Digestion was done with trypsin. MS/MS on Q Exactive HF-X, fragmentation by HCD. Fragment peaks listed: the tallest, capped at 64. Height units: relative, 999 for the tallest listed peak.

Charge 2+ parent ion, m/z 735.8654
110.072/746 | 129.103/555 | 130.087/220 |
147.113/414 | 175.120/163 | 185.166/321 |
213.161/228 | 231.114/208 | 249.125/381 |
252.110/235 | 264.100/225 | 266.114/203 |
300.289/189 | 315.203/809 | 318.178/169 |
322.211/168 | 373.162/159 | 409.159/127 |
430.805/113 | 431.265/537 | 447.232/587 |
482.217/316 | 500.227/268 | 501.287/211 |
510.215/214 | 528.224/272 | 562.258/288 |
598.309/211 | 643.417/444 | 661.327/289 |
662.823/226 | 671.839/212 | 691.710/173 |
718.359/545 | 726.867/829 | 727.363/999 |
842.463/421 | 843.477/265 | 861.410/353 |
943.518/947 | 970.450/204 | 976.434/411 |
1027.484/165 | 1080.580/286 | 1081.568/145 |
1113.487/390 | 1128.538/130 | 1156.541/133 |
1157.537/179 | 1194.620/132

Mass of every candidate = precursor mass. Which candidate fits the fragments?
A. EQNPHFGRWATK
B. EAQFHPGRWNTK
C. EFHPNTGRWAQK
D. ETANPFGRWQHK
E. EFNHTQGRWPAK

EFNHTQGRWPAK (E). Matches (b and y ions) = 2 for A, 2 for B, 3 for C, 3 for D and 11 for E.

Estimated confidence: confident
Annotated peaks: 147.113 (y1 +K); 315.203 (y3 +PA); 501.287 (y4 +W); 842.463 (y7 +QGR); 943.518 (y8 +T); 1080.580 (y9 +H); 1194.620 (y10 +N); 528.224 (b4); 970.450 (b8); 1156.541 (b9 +W); 662.823 (b11²⁺ +PA); 129.103 (y1-H2O); 130.087 (y1-NH3); 510.215 (b4-H2O); 249.125 (a2); 500.227 (a4); 1128.538 (a9); 726.867 (p-H2O²⁺); 727.363 (p-NH3²⁺); 252.110 (internal-NH); 110.072 (Imm-H); 1157.537 (b9 13C)